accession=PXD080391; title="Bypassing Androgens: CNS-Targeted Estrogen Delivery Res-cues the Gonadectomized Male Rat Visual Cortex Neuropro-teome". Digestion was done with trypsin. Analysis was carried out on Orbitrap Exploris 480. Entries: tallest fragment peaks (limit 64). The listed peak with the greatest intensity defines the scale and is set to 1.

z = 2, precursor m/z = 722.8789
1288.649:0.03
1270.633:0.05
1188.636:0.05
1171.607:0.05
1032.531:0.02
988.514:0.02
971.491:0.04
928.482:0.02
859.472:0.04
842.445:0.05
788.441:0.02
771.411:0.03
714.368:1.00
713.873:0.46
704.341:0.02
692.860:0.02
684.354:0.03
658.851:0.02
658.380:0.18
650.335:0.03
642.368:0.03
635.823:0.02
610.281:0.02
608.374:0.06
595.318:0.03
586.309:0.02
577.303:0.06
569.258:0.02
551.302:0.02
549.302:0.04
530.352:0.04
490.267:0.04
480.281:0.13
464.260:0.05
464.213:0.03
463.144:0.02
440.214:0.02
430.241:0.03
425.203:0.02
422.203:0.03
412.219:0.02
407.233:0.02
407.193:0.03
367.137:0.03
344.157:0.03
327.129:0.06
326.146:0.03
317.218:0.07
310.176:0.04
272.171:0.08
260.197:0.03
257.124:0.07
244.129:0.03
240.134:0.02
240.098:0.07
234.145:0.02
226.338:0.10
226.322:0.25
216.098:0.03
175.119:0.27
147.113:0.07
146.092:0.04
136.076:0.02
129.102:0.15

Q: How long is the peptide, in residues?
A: Its length is 12 residues.

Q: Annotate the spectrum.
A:
175.119  y1+ +R
530.352  y4+ +AKR
788.441  y6+ +EE
859.472  y7+ +A
430.241  y7++
988.514  y8+ +E
551.302  y9++ +L
1188.636  y10+ +S
658.851  y11++ +Q
257.124  b2+ +QQ
344.157  b3+ +S
1270.633  b11+
635.823  b11++
642.368  y5-NH3+
771.411  y6-NH3+
842.445  y7-NH3+
971.491  y8-NH3+
1171.607  y10-NH3+
586.309  y10-NH3++
650.335  y11-NH3++
240.098  b2-NH3+
326.146  b3-H2O+
327.129  b3-NH3+
440.214  b4-NH3+
569.258  b5-NH3+
713.873  p-H2O++
714.368  p-NH3++
216.098  int. QS

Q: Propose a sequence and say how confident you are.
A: QQSLEAEEAKRR (firm)

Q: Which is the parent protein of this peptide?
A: Drebrin (Dbn1, Q07266), residues 239 to 250.